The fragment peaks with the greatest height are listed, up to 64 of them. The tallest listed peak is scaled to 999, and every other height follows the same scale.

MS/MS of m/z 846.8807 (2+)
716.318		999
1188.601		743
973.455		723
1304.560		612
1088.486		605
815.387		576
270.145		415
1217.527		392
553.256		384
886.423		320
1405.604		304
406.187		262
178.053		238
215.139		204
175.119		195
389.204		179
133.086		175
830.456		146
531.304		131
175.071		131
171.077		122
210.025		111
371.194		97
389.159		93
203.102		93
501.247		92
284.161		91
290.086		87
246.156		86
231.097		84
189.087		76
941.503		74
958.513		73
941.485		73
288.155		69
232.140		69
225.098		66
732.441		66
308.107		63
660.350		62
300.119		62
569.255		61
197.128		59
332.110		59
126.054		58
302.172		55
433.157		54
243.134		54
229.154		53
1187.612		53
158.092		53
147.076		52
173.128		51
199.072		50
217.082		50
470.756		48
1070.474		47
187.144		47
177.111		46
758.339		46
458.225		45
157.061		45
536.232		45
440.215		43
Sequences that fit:
- SSLTSEDSAVYFC(cam)AR (prob. 0.99)
PTMs: carbamidomethylation on C13; Calculated monoisotopic mass: 1691.7461 Da; Explained intensity: 72%; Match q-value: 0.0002; Observed mass: 1691.747 Da; Termini: one end was not made by the enzyme
Annotated peaks:
716.318  y5
973.455  y8
1304.560  y11
1088.486  y9
815.387  y6
270.145  b3-H2O
1217.527  y10
553.256  y4
886.423  y7
1405.604  y12
406.187  y3
215.139  LT internal
175.119  y1
389.204  b4
175.071  b2
171.077  TS-H2O internal
371.194  b4-H2O
389.159  y3-NH3
284.161  SLT-H2O internal
246.156  y2
189.087  TS internal
288.155  b3
308.107  FC(cam) internal
197.128  LT-H2O internal
332.110  SED internal
302.172  SLT internal
433.157  TSED internal
158.092  y1-NH3
147.076  a2
199.072  SE-H2O internal
217.082  SE internal
1070.474  y9-H2O
187.144  LT-CO internal
458.225  b5-H2O
157.061  b2-H2O
536.232  y4-NH3

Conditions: Species: Mus musculus. The study examines how loss of the IQ-motif protein IQCN causes sperm head defects and fertilization failure. Calmodulin was immunoprecipitated from testes of wild-type and Iqcn knockout mice (two per group) and co-precipitated proteins were quantified label-free by LC-MS to find calmodulin-binding proteins altered by IQCN loss. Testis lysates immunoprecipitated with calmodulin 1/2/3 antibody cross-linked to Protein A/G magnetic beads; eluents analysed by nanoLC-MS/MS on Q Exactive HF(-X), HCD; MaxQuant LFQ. Recorded for this sample: strain: C57BL/6J; material: testis; time: 8 weeks of age; extract: calmodulin immunoprecipitation eluate. Digest: trypsin. The mass spectrometer was Q Exactive HF. Note that fragments of known charge are reported as if singly charged.